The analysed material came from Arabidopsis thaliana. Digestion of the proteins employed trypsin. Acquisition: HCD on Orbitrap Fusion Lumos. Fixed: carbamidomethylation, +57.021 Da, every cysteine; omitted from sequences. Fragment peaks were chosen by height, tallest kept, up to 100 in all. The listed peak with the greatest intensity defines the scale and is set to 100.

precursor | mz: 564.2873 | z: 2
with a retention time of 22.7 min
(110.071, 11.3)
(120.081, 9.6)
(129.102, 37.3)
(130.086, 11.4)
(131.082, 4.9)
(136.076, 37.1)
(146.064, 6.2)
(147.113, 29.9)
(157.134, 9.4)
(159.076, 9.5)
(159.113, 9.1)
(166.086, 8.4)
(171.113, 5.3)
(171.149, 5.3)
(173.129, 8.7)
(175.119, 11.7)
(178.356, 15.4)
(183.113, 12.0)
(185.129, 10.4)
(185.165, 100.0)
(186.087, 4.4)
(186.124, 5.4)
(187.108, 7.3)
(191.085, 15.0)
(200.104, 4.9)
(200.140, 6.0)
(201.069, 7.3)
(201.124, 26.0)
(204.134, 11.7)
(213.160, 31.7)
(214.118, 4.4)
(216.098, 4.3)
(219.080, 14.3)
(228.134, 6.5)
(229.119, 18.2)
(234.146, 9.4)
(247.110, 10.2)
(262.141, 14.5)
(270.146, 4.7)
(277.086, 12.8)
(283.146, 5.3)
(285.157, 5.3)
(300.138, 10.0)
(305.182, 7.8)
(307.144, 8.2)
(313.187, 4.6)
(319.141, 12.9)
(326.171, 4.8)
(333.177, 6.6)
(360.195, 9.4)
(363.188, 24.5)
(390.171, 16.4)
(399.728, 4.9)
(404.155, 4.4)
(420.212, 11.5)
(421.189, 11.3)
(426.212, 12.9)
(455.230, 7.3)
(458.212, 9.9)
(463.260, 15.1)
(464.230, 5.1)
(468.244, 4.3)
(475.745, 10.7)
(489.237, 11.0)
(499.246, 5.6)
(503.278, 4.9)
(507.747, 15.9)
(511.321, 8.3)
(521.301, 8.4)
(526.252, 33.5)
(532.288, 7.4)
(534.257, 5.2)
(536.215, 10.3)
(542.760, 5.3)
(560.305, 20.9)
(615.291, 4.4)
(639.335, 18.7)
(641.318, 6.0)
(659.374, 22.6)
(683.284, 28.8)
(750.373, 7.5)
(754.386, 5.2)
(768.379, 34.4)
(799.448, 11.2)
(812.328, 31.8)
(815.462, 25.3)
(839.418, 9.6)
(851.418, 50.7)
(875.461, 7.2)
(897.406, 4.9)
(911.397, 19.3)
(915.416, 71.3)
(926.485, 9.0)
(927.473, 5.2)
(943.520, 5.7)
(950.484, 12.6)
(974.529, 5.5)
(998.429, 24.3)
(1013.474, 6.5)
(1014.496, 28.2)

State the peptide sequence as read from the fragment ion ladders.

The precursor, m/z 564.2873 with charge state 2+, has neutral mass 1126.560 Da.

y series, C-terminal end first, starting from the mass of water plus a proton (19.018):
y1 147.113: +128.095 = K
y2 262.141: +115.028 = D
y3 363.188: +101.047 = T
y4 526.252: +163.064 = Y
y5 639.335: +113.083 = L/I
y6 768.379: +129.044 = E
y7 915.416: +147.037 = M(+15.99)
Going from the last y ion to the whole peptide (MH+): 212.15 = perhaps L/I + V (order unknown)

b fragments, read from the N-terminus, starting with one proton (1.007):
b2 213.160: +212.153 = perhaps L/I + V (order unknown)
b3 360.195: +147.035 = M(+15.99)
b4 489.237: +129.042 = E

Reading, N- to C-terminus: [gap 212.153]M[Oxidation]ELYTDK (unresolved stretches are given as masses). Read L as L or I.

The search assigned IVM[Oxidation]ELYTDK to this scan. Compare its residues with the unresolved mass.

IV weighs 212.152, for the gap of 212.153.
The peptide's calculated mass is 1126.558 Da.

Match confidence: 99%
Matched peaks:
147.113,y1 +K
262.141,y2 +D
363.188,y3 +T
526.252,y4 +Y
639.335,y5 +L
768.379,y6 +E
915.416,y7 +M[Oxidation]
458.212,y7 2+
507.747,y8 2+ +V
213.160,b2 +IV
360.195,b3 +M[Oxidation]
489.237,b4 +E
129.102,y1-H2O
130.086,y1-NH3
750.373,y6-H2O
851.418,y7-CH4SO
897.406,y7-H2O
426.212,y7-CH4SO 2+
950.484,y8-CH4SO
475.745,y8-CH4SO 2+
185.165,a2
532.288,p-CH4SO 2+
390.171,int M[Oxidation]EL
136.076,Y immonium
Probably mixed in: MSVEFDNCK/2 at m/z 565.24, with b2 219.080, y2 307.144, y3 421.189, y4 536.215, y5 683.284, y6 812.328, y7 911.397, y8 998.429